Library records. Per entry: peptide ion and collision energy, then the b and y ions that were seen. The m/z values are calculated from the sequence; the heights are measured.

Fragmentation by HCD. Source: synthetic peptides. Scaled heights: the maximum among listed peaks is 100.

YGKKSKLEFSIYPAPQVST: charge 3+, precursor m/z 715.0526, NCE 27
(120.0655 7) = y(1)
(207.0975 21) = y(2)
(306.1660 3) = y(3)
(349.1870 2) = b(3)
(467.7715 1) = b(8)^2
(477.2820 1) = b(4)
(531.2773 11) = y(5)
(541.3057 2) = b(9)^2
(564.3140 1) = b(5)
(584.8217 5) = b(10)^2
(602.3144 1) = y(6)
(641.3637 13) = b(11)^2
(692.4090 1) = b(6)
(699.3672 3) = y(7)
(722.8954 37) = b(12)^2
(771.4218 7) = b(13)^2
(805.4930 2) = b(7)
(806.9403 100) = b(14)^2
(855.4667 5) = b(15)^2
(862.4305 1) = y(8)
(919.4960 46) = b(16)^2
(934.5356 1) = b(8)
(969.0302 17) = b(17)^2
(1012.5462 1) = b(18)^2
(1081.6040 1) = b(9)
(1168.6361 1) = b(10)
(1281.7201 4) = b(11)
(1444.7834 6) = b(12)
(1612.8734 2) = b(14)

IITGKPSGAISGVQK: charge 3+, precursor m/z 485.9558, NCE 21
(147.1128 1) = y(1)
(227.1754 19) = b(2)
(259.6503 1) = y(5)^2
(275.1714 1) = y(2)
(316.1923 1) = y(6)^2
(328.2231 1) = b(3)
(349.2158 1) = b(7)^2
(351.7109 1) = y(7)^2
(374.2398 1) = y(3)
(377.7265 1) = b(8)^2
(380.2216 1) = y(8)^2
(385.2445 1) = b(4)
(413.2451 1) = b(9)^2
(431.2613 1) = y(4)
(469.7871 1) = b(10)^2
(472.2640 1) = y(10)^2
(513.3031 1) = b(11)^2
(518.2933 3) = y(5)
(536.3115 1) = y(11)^2
(541.8138 1) = b(12)^2
(564.8222 4) = y(12)^2
(591.3481 1) = b(13)^2
(615.3461 100) = y(13)^2
(631.3774 1) = y(6)
(655.3774 1) = b(14)^2
(671.8881 11) = y(14)^2
(697.4243 1) = b(7)
(702.4145 1) = y(7)
(754.4457 1) = b(8)
(759.4359 1) = y(8)
(825.4828 1) = b(9)
(846.4680 1) = y(9)
(938.5670 1) = b(10)
(943.5208 4) = y(10)
(1082.6205 1) = b(12)

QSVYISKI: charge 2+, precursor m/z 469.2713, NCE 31
(132.1019 16) = y(1)
(216.0979 14) = b(2)
(260.1969 45) = y(2)
(312.1918 10) = y(5)^2
(315.1663 8) = b(3)
(347.2289 100) = y(3)
(403.7240 24) = b(7)^2
(460.3130 33) = y(4)
(478.2296 5) = b(4)
(623.3763 57) = y(5)
(722.4447 13) = y(6)
(806.4407 6) = b(7)
(809.4767 8) = y(7)

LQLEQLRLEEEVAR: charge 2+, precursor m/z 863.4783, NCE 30
(175.1190 100) = y(1)
(242.1499 88) = b(2)
(246.1561 10) = y(2)
(345.2245 50) = y(3)
(355.2340 23) = b(3)
(474.2671 56) = y(4)
(484.2766 9) = b(4)
(557.8144 8) = y(9)^2
(603.3097 40) = y(5)
(621.8437 55) = y(10)^2
(626.8484 7) = b(10)^2
(686.3650 9) = y(11)^2
(691.3698 11) = b(11)^2
(732.3522 29) = y(6)
(845.4363 51) = y(7)
(881.5203 13) = b(7)
(1123.6470 36) = b(9)
(1252.6896 32) = b(10)
(1381.7322 57) = b(11)
(1480.8005 17) = b(12)
(1551.8376 43) = b(13)

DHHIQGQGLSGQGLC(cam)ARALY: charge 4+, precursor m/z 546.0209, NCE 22
(182.0812 65) = y(1)
(295.1652 3) = y(2)
(377.1892 10) = y(6)^2
(408.6910 3) = b(7)^2
(433.7313 5) = y(7)^2
(437.2017 9) = b(8)^2
(439.2094 24) = b(13)^3
(462.2420 4) = y(8)^2
(476.9041 4) = b(14)^3
(493.7438 10) = b(9)^2
(537.2598 28) = b(10)^2
(565.7705 8) = b(11)^2
(593.3406 20) = y(5)
(605.9604 4) = b(17)^3
(629.6395 30) = b(18)^3
(629.7998 17) = b(12)^2
(654.8401 40) = y(12)^2
(658.3105 100) = b(13)^2
(667.3342 17) = b(19)^3
(683.3508 10) = y(13)^2
(714.8525 12) = b(14)^2
(753.3712 62) = y(6)
(923.4767 8) = y(8)
(943.9556 6) = b(18)^2